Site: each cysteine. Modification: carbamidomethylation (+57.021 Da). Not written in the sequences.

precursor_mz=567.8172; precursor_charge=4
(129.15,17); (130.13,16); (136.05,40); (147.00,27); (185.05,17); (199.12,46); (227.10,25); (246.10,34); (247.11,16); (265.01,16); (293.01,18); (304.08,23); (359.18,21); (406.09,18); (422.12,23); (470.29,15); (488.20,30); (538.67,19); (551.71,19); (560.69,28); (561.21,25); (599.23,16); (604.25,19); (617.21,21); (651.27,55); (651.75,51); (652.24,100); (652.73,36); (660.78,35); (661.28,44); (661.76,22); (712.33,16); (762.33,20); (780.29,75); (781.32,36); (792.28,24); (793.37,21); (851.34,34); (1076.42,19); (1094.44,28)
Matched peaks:
147.00,y1
246.10,y2
359.18,y3
488.20,y4
651.27,y5
780.29,y6
851.34,y7
227.10,b2
470.29,b4
599.23,b5
712.33,b6
560.69,b10 2+
617.21,b11 2+
661.28,b12 2+
762.33,y6-H2O
651.75,b12-H2O 2+
199.12,a2
136.05,immonium Y
781.32,y6 isotope
Hits:
- IIDKEIGLHTLSPAEYEIVK (99%)
Monoisotopic mass: 2267.2413 Da
Mass error: -0.7 ppm
Matched intensity: 54%
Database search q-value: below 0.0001
Protein's organism: Trichodesmium erythraeum

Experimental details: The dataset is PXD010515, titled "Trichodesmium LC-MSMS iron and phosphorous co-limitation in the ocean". Source species: Trichodesmium erythraeum IMS101. Conditions of this sample: strain: IMS101. enzyme=trypsin. The mass spectrometer used for acquisition was Orbitrap Fusion. Low-resolution MS/MS; allow 0.5 m/z on fragment masses.